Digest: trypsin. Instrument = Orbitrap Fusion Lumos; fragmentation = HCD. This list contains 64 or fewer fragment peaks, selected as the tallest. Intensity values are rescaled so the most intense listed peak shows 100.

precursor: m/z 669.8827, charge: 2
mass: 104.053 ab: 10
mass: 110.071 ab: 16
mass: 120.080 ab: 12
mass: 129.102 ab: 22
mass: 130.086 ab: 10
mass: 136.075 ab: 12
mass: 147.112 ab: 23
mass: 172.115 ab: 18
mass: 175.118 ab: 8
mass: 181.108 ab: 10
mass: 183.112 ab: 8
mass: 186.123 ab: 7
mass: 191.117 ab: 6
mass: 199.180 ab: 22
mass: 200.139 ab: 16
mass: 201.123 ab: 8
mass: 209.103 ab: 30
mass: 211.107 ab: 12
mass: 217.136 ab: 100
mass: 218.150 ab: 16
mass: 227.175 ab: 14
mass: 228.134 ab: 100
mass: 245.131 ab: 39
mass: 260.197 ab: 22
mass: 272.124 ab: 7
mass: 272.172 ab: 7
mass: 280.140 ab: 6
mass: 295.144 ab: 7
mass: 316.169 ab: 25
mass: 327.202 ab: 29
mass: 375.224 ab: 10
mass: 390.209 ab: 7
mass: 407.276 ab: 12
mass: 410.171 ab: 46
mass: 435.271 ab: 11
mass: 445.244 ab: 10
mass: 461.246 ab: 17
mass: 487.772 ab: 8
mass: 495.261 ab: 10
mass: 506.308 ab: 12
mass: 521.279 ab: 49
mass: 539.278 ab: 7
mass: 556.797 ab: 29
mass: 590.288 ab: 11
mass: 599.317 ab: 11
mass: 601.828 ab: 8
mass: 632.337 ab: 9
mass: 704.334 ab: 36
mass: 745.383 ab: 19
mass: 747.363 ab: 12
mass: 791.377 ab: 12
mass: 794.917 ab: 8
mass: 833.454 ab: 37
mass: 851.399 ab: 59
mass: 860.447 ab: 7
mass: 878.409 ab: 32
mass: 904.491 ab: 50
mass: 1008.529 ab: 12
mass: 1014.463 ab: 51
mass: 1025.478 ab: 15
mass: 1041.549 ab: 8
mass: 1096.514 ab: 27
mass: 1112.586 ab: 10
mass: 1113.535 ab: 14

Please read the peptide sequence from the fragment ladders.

Precursor (2+) at m/z 669.8827: neutral mass 1337.751 Da.

The y ladder begins at 19.018 (water plus a proton) and is read from the C-terminus:
y1 147.112: +128.094 = K
y2 218.150: +71.038 = A
y 833.454: +615.304 = a gap of unknown composition
y 904.491: +71.037 = A
y 1041.549: +137.058 = H
y 1112.586: +71.037 = A
Remainder from the last y ion to MH+: 226.17 = perhaps L/I + L/I

From a start of one proton (1.007), the b ions read from the N-terminal end:
b2 227.175: +226.168 = perhaps L/I + L/I
b4 435.271: +208.096 = tentatively A + H, order unknown
b5 506.308: +71.037 = A
b 1008.529: +502.221 = a gap of unknown composition
Last b ion to whole peptide (MH+, less water): 312.22 = perhaps R + R

From b 1008.529, y 218.150 and the neutral mass: 113.09 = L/I

Reading, N- to C-terminus: (226.168 Da)AHA(502.221 Da)LAK (unresolved stretches are given as masses). L is written for L/I.

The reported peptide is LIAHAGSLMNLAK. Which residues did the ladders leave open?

226.168 = LI (calculated 226.168)
502.221 = GSLMN (calculated 502.221)
Whole peptide: calculated 1337.749 Da, measured 1337.751.

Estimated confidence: 99%
Assignments: Imm-M 104.053; Imm-H 110.071; y1-H2O 129.102; y1-NH3 130.086; y1 147.112; a2 199.180; y2-H2O 200.139; y2-NH3 201.123; y2 218.150; b2 227.175; int AHA 280.140; a4 407.276; b4 435.271; b5 506.308; y10++ 521.279; y11++ 556.797; y8 833.454; y9 904.491; b10 1008.529; y10 1041.549; y11 1112.586